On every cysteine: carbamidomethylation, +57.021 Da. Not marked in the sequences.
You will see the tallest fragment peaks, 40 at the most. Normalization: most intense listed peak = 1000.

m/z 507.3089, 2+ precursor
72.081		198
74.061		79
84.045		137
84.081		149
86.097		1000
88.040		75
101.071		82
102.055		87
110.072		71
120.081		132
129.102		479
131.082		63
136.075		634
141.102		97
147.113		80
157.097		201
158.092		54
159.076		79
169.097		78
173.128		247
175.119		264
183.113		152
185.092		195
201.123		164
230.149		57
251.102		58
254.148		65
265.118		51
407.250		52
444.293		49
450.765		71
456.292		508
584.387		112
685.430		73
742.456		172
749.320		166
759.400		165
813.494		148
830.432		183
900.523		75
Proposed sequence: LSAGTKPALR, 0.99
Modifications: none; Chemical formula: C44H80N14O13; Calculated mass: 1012.6029 Da; Intensity explained: 55%; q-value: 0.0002; Species: Danio rerio; Precursor neutral mass: 1012.603 Da; Residues the ladder does not order: P7-L9
What each peak is:
- imm. T, 74.06
- imm. K-NH3, 84.08
- imm. L/I, 86.10
- int. SA-CO, 131.08
- int. PA-CO, 141.10
- y1-NH3, 158.09
- int. SA, 159.08
- int. PA, 169.10
- a2, 173.13
- y1, 175.12
- b2-H2O, 183.11
- b2, 201.12
- int. TK, 230.15
- b3-H2O, 254.15
- y8 2+, 407.25
- y9 2+, 450.77
- y4, 456.29
- y5, 584.39
- y6, 685.43
- y7, 742.46
- y8, 813.49
- y9, 900.52

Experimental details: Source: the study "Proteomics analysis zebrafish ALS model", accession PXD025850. The origin of the sample is Danio rerio. Experimental condition: material: whole larvae; time: 6 days post fertilization. Protein digestion was performed with trypsin. For these measurements the instrument was Q Exactive.